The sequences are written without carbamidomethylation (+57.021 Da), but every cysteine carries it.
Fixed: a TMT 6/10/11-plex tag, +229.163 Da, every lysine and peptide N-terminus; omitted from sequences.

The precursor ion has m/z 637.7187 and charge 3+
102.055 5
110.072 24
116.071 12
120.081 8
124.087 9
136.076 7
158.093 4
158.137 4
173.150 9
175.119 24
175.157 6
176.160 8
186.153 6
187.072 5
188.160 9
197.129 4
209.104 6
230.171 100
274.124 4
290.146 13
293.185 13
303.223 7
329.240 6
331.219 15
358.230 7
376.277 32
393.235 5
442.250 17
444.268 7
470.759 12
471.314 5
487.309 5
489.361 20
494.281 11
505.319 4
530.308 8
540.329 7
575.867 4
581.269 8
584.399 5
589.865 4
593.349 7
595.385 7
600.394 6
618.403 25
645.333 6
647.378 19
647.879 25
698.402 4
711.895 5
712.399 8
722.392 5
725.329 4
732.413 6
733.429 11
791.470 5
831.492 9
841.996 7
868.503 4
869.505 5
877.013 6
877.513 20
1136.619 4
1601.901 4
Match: TYVEKVDELK
Confidence in the match: 99%
Calculated monoisotopic mass: 1910.1333 Da
Precursor error: +0.5 ppm
Bonds covered: 9 of 9
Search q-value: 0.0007
Source protein: Acyl-CoA-binding protein (Dbi, P31786)
Species: Mus musculus
Measured neutral mass: 1910.134 Da
Interpreted peaks:
cleaved tag 230.171
y1 376.277
b7++ 13C 647.879
y3 618.403
y2 489.361
b7++ 647.378
b1 331.219
y4 733.429
b2 494.281
b8++ 13C 712.399
b3 593.349
imm(Y) 136.076
y6++ 595.385
b5++ 540.329
a1 303.223
y3-H2O 600.394
imm(E) 102.055
b4 722.392
b8++ 711.895
b6++ 589.865

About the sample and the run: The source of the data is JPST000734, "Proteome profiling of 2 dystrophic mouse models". The biological material was derived from Mus musculus. Experimental condition: strain: C57BL/6 background; material: tibialis anterior muscle; health: mixed: healthy and Duchenne muscular dystrophy models; multiplexed genotypes: wild type, mdx, mdx52 (3 mice each); fraction: IEF fraction 42. Enzyme used for proteolysis: trypsin. Run on Q Exactive, fragmented with HCD.